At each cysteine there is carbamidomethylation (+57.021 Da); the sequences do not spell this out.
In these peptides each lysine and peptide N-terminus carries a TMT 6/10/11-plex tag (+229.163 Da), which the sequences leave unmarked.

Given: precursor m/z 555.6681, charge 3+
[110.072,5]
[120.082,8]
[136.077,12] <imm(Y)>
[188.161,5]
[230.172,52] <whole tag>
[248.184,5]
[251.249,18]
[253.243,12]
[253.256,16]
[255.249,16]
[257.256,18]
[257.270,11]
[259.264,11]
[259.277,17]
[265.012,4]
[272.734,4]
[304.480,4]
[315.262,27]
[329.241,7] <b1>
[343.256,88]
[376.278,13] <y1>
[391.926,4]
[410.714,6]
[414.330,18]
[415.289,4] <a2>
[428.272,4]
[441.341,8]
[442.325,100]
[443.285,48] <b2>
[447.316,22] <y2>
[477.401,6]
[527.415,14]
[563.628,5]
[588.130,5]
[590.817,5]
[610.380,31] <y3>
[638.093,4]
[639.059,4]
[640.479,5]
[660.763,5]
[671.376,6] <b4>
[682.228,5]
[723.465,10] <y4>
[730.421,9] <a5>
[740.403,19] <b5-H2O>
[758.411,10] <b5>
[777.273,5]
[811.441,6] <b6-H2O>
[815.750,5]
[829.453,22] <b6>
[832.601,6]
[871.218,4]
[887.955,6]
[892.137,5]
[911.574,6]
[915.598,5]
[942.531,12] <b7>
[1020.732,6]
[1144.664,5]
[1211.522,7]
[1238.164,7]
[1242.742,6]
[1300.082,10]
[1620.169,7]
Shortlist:
#1 VNPMSALLYAK (0.99)
Modified residues: only the fixed ones; Theoretical neutral mass: 1663.9737 Da; Bonds covered: 9 of 10; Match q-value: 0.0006; Measured neutral mass: 1663.982 Da; Order not fixed by the main ion series: P3-M4

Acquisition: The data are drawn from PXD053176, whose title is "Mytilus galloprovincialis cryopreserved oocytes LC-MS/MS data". The material is from Mytilus galloprovincialis. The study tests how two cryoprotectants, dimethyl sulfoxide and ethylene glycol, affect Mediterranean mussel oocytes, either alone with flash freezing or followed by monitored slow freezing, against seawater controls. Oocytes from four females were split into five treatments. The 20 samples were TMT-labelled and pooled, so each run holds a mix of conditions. Sample details: material: oocytes; multiplexed conditions: seawater control, DMSO 1.5 M, ethylene glycol 1.5 M, each cryoprotectant with flash freezing or monitored slow freezing; fraction: 8. Enzymatic digestion was performed using trypsin. The mass spectrometer used for acquisition was LTQ Orbitrap Elite.